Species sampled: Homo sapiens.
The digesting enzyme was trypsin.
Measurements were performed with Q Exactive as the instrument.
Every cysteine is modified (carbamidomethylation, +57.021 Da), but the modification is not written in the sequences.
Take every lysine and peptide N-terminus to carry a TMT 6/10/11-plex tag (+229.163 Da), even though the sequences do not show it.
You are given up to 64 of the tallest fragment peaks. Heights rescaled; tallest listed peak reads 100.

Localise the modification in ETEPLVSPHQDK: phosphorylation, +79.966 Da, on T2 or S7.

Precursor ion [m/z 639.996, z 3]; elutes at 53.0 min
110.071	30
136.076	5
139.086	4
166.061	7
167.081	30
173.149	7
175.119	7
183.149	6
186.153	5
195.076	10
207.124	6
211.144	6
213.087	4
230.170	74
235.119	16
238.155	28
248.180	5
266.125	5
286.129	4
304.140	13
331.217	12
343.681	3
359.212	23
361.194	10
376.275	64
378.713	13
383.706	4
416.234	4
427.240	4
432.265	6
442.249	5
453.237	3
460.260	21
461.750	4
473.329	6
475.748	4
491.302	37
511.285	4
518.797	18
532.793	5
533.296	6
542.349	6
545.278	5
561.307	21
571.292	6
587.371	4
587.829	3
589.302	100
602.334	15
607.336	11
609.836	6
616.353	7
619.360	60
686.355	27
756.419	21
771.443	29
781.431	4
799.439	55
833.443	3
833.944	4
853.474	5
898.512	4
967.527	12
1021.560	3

Position of the modification: S7. Written out: ETEPLVS[+79.9663]PHQDK. b3+ at 589.302, b4+ at 686.355 and b5+ at 799.439: consistent with S7, not with T2.

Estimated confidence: 0.99
Assigned peaks:
m/z 589.30: b3+
m/z 230.17: tag ion
m/z 376.28: y1+
m/z 619.36: y3+
m/z 799.44: b5+
m/z 491.30: y2+
m/z 110.07: immonium H
m/z 771.44: a5+
m/z 686.36: b4+
m/z 359.21: b1+
m/z 756.42: y4+
m/z 561.31: a3+
m/z 460.26: b2+
m/z 235.12: int PH
m/z 602.33: y3-NH3+
m/z 378.71: y4++
m/z 331.22: a1+
m/z 967.53: b7-H3PO4+
m/z 607.34: precursor-H3PO4+++
m/z 616.35: y9-H3PO4++
m/z 183.15: int PL-CO
m/z 432.27: a2+
m/z 207.12: int PH-CO
m/z 571.29: b3-H2O+
m/z 211.14: int PL
m/z 442.25: b2-H2O+
m/z 853.47: y5+
m/z 266.13: int HQ
m/z 427.24: y5++
m/z 898.51: b6+
m/z 781.43: b5-H2O+
m/z 511.29: y7-H3PO4++
m/z 461.75: y6-H3PO4++
m/z 1021.56: y7-H3PO4+